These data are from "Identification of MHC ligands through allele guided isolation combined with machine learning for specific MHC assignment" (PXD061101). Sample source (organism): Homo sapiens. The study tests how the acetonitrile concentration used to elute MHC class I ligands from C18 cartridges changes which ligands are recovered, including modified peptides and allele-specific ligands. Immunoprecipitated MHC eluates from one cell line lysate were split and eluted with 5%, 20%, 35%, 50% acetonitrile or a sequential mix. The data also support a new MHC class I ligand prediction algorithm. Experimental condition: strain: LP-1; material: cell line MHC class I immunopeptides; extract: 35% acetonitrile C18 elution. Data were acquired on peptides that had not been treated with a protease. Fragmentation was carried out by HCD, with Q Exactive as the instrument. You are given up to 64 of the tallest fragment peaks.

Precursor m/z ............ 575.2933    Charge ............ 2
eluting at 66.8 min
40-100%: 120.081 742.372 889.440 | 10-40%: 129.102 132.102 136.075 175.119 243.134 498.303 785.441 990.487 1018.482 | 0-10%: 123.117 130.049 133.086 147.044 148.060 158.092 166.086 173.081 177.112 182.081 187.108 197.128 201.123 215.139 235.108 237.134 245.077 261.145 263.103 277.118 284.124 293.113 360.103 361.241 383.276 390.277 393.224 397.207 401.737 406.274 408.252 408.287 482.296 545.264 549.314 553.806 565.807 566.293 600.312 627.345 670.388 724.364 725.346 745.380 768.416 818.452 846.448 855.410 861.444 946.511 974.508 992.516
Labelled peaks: 120.081 [Imm-F]; 132.102 [y1]; 235.108 [DF-28 internal]; 243.134 [y2-18]; 245.077 [DE internal]; 261.145 [y2]; 263.103 [DF internal]; 277.118 [FE internal]; 360.103 [DED internal]; 383.276 [b3]; 498.303 [b4]; 566.293 [p-18^2+]; 627.345 [b5]; 724.364 [b6-18]; 725.346 [b6-17]; 742.372 [b6]; 861.444 [a7]; 889.440 [b7]; 990.487 [a8]; 1018.482 [b8]
Interpretation: RIIDEDFEL
Reliability: 99%
Lower-ranked matches: none
Error: +0.6 ppm
Intensity explained: 68%
Bond coverage: 6 of 8
Order taken from the database: R1-I3